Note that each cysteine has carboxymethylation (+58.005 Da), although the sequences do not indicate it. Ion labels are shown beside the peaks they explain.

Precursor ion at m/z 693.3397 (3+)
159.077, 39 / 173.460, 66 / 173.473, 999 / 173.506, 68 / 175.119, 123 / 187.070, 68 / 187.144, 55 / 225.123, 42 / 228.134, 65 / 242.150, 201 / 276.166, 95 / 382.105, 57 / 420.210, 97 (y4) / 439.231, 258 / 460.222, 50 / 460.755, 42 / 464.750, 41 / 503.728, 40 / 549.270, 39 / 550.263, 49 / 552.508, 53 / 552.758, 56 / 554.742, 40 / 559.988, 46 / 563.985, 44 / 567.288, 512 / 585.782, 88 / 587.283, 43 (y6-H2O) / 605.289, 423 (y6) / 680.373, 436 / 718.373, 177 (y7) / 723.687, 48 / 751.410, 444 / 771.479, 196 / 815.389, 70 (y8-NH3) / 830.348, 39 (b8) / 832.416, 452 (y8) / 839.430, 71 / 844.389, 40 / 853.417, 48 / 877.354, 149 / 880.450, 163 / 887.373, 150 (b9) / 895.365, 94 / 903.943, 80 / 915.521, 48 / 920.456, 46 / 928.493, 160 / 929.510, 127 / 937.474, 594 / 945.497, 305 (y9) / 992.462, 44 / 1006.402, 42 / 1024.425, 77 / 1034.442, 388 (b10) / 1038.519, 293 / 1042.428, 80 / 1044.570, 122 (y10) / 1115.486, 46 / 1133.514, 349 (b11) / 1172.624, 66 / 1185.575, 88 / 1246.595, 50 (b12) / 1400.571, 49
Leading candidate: GKIDDDADGFVINLGQGTDK [fairly confident]
Modified residues: none
Precursor mass error: +0.4 ppm
Share of listed intensity explained: 28%
Backbone bonds with an ion: 8 of 19
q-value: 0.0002
Neutral mass: 2076.997 Da

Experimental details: Sample from Sus scrofa. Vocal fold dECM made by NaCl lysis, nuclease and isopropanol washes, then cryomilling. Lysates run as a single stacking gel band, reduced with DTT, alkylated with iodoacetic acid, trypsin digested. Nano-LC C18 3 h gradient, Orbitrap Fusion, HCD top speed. Sample details: material: small intestinal submucosa; treatment: decellularized (commercial). Peptides were produced with trypsin as the protease. Run on Orbitrap Fusion.